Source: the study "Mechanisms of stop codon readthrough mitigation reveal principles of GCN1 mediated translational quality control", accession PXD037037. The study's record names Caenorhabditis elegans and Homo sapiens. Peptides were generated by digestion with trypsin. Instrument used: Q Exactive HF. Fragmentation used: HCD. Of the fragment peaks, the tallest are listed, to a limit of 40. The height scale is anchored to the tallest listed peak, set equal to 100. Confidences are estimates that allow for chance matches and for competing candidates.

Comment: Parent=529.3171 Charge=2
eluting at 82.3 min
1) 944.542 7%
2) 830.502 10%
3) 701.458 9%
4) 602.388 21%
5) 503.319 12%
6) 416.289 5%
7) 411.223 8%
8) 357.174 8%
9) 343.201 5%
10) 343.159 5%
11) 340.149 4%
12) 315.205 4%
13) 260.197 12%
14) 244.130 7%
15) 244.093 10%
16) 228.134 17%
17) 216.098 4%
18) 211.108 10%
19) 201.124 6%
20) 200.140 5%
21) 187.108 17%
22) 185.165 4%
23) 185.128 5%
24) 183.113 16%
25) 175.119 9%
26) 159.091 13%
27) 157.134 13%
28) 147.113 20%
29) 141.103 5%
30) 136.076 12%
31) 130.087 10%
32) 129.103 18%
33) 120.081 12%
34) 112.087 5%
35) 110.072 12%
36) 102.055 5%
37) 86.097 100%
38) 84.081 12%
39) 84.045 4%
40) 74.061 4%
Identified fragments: 147.113 is y1 +K; 260.197 is y2 +L; 416.289 is y4 +GV; 503.319 is y5 +S; 602.388 is y6 +V; 701.458 is y7 +V; 830.502 is y8 +E; 944.542 is y9 +N; 228.134 is b2 +IN; 357.174 is b3 +E; 129.103 is y1-H2O; 130.087 is y1-NH3; 211.108 is b2-NH3; 340.149 is b3-NH3; 200.140 is a2; 187.108 is internal VS; 216.098 is internal NE-CO; 244.093 is internal NE; 244.130 is internal VSG; 343.159 is internal NEV; 343.201 is internal VVSG; 84.045 is E-H2O immonium; 84.081 is K-NH3 immonium; 86.097 is L/I immonium; 102.055 is E immonium
Putative peptide: INEVVSGVLK (99%)
Modifications: none | Calculated monoisotopic mass: 1056.6179 Da | Matched intensity: 72% | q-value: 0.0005 | Source protein: Dynamin-1-like protein drp-1 (drp-1, Q8WQC9) | Protein positions: 466-475 | Protein's organism: Caenorhabditis elegans | Precursor neutral mass: 1056.620 Da | Order not fixed by the main ion series: G7-V8